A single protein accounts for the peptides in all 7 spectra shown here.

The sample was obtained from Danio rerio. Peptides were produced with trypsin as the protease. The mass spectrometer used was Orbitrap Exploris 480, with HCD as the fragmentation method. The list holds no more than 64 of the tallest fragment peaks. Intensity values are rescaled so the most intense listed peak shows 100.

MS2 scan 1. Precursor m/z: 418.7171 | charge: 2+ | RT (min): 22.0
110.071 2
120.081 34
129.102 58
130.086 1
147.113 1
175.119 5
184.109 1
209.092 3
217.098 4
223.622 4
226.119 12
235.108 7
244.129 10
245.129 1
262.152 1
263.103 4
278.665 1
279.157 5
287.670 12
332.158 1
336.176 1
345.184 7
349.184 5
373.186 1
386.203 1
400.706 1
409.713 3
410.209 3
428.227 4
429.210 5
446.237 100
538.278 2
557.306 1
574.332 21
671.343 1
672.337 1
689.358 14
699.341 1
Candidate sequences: {"FDKPSSR": 0.99}
Annotated peaks:
120.081  imm F
175.119  y1
223.622  y4²⁺
235.108  a2
244.129  internal DK
262.152  y2
263.103  b2
278.665  y5-H2O²⁺
279.157  y5-NH3²⁺
287.670  y5²⁺
332.158  y3-NH3
336.176  y6-H2O²⁺
345.184  y6²⁺
349.184  y3
373.186  b3-H2O
409.713  parent-H2O²⁺
410.209  parent-NH3²⁺
428.227  y4-H2O
429.210  y4-NH3
446.237  y4
557.306  y5-NH3
574.332  y5
671.343  y6-H2O
672.337  y6-NH3
689.358  y6

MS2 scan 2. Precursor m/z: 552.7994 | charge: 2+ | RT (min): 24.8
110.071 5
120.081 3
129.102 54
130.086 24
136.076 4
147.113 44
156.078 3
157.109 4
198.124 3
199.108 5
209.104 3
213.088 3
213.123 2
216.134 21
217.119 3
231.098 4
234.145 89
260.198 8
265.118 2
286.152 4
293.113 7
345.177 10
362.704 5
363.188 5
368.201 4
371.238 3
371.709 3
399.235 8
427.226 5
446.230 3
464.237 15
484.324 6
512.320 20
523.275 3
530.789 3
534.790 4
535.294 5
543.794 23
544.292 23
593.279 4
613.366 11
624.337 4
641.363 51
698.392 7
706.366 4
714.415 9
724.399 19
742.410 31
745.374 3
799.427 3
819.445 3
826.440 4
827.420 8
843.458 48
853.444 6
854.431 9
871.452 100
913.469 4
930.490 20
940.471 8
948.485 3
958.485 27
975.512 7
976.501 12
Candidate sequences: {"REILETESK": 0.99}
Annotated peaks:
129.102  y1-H2O
130.086  y1-NH3
147.113  y1
213.088  internal ET-H2O
216.134  y2-H2O
217.119  y2-NH3
231.098  internal ET
234.145  y2
286.152  b2
345.177  y3-H2O
362.704  b6-H2O²⁺
363.188  y3
371.238  a3
371.709  b6²⁺
399.235  b3
427.226  b7-H2O²⁺
446.230  y4-H2O
464.237  y4
484.324  a4
512.320  b4
543.794  parent-H2O²⁺
544.292  parent-H2O²⁺ isotope
593.279  y5
613.366  a5
624.337  b5-NH3
641.363  b5
706.366  y6
714.415  a6
724.399  b6-H2O
742.410  b6
819.445  y7
843.458  a7
853.444  b7-H2O
854.431  b7-NH3
871.452  b7
930.490  a8
940.471  b8-H2O
948.485  y8
958.485  b8

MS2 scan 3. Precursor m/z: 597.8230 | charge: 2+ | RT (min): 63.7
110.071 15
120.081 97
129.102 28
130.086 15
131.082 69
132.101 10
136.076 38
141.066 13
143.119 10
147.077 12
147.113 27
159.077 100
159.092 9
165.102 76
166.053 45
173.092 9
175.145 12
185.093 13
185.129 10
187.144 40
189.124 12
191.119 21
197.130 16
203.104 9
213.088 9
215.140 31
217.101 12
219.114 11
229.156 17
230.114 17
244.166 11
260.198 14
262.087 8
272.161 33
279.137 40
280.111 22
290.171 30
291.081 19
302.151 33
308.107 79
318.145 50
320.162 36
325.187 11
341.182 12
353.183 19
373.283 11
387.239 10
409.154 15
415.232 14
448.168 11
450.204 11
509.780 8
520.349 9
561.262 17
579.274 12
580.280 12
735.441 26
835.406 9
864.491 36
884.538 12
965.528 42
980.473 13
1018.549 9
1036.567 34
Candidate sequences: {"SAATENTFLLK": 0.99}
Annotated peaks:
120.081  imm F
129.102  y1-H2O
130.086  y1-NH3
131.082  a2
141.066  b2-H2O
147.113  y1
159.077  b2
230.114  b3
260.198  y2
373.283  y3
509.780  y9-H2O²⁺
520.349  y4
735.441  y6
864.491  y7
965.528  y8
1018.549  y9-H2O
1036.567  y9

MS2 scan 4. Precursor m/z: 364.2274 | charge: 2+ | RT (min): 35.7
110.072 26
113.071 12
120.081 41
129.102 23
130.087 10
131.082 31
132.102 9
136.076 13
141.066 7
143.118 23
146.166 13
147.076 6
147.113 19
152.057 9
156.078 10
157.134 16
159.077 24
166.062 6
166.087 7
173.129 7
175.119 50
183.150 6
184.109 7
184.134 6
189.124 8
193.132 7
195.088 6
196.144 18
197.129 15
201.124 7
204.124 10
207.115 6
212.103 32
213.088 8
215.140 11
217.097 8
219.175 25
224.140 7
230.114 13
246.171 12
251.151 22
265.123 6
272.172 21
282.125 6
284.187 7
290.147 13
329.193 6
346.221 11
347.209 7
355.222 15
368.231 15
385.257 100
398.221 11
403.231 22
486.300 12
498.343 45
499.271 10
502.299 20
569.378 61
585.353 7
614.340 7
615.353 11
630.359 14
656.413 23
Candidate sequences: {"ASALPIR": 0.98}
Annotated peaks:
131.082  a2
141.066  b2-H2O
159.077  b2
175.119  y1
212.103  b3-H2O
230.114  b3
355.222  parent-H2O²⁺
368.231  y3-NH3
385.257  y3
498.343  y4
569.378  y5
656.413  y6

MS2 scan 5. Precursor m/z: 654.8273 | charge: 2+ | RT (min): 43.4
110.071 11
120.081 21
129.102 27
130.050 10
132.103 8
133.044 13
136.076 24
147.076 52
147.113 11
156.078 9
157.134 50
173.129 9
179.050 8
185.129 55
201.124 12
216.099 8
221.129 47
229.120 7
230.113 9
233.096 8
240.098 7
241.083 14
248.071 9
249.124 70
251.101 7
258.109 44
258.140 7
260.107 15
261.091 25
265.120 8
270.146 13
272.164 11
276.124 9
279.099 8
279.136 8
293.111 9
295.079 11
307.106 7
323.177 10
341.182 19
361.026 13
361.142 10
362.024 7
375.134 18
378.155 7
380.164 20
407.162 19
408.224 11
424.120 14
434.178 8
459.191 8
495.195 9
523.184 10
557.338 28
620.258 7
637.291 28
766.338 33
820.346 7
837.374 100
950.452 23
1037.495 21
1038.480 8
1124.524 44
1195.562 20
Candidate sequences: {"IASSIAENDNFK": 0.99}
Annotated peaks:
120.081  imm F
129.102  y1-H2O
147.113  y1
157.134  a2
185.129  b2
272.164  b3
341.182  b4-H2O
408.224  y3
637.291  y5
766.338  y6
820.346  y7-NH3
837.374  y7
950.452  y8
1037.495  y9
1124.524  y10
1195.562  y11

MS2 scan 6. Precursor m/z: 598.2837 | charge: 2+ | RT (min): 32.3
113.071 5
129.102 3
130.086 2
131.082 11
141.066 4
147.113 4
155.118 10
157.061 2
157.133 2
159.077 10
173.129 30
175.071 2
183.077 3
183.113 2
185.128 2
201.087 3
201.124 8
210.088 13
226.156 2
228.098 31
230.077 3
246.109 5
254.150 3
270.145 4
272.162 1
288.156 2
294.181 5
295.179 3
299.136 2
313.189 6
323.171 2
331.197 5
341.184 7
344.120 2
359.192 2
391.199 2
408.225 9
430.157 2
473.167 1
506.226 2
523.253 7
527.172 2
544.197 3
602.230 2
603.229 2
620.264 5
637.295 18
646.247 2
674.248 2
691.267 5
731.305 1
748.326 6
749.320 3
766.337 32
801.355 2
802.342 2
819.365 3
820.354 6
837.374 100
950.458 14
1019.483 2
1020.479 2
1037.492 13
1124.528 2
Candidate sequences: {"ASSIAENDNFK": 0.99}
Annotated peaks:
129.102  y1-H2O
130.086  y1-NH3
131.082  a2
141.066  b2-H2O
147.113  y1
157.061  internal SS-H2O
157.133  internal IA-CO
159.077  b2
173.129  internal SI-CO
175.071  internal SS
183.077  internal AE-H2O
183.113  internal SI-H2O
185.128  internal IA
201.087  internal AE
201.124  internal SI
228.098  b3-H2O
230.077  internal ND
246.109  b3
254.150  internal SIA-H2O
270.145  internal SSI-H2O
272.162  internal SIA
288.156  internal SSI
294.181  y2
331.197  a4
341.184  b4-H2O
344.120  internal NDN
359.192  b4
391.199  y3-NH3
408.225  y3
430.157  internal AEND
473.167  internal ENDN
506.226  y4-NH3
523.253  y4
620.264  y5-NH3
637.295  y5
748.326  y6-H2O
766.337  y6
819.365  y7-H2O
820.354  y7-NH3
837.374  y7
950.458  y8
1019.483  y9-H2O
1020.479  y9-H2O isotope
1037.492  y9
1124.528  y10

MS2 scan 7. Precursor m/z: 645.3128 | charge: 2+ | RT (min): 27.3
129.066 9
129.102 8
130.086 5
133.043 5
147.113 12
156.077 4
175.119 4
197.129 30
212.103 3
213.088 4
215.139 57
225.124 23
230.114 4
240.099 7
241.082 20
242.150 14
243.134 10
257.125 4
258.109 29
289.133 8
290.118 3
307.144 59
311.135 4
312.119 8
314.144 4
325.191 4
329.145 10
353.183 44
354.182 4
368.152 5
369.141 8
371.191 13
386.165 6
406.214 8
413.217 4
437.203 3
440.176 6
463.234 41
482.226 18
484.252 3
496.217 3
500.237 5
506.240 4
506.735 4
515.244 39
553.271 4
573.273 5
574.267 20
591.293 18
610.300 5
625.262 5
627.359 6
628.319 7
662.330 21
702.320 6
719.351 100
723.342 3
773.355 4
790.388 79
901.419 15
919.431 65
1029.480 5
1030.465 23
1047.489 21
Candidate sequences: {"ELQEAGAQGVC(+57.02)K": 0.99}
Annotated peaks:
129.066  internal AG
129.102  y1-H2O
130.086  y1-NH3
133.043  imm C(cam)
147.113  y1
215.139  a2
225.124  b2-H2O
230.114  internal QE-CO
240.099  internal QE-H2O
242.150  internal LQ
243.134  b2
257.125  internal GAQ
258.109  internal QE
289.133  y2-H2O
290.118  y2-NH3
307.144  y2
311.135  internal QEA-H2O
314.144  internal GAQG
329.145  internal QEA
353.183  b3-H2O
371.191  b3
386.165  internal QEAG
406.214  y3
463.234  y4
482.226  b4-H2O
500.237  b4
515.244  y10-H2O²⁺
574.267  y5-NH3
591.293  y5
662.330  y6
702.320  y7-NH3
719.351  y7
773.355  y8-NH3
790.388  y8
901.419  y9-H2O
919.431  y9
1029.480  y10-H2O
1030.465  y10-NH3
1047.489  y10

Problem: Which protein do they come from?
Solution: Vitellogenin 2 (vtg2, Q1MTC4).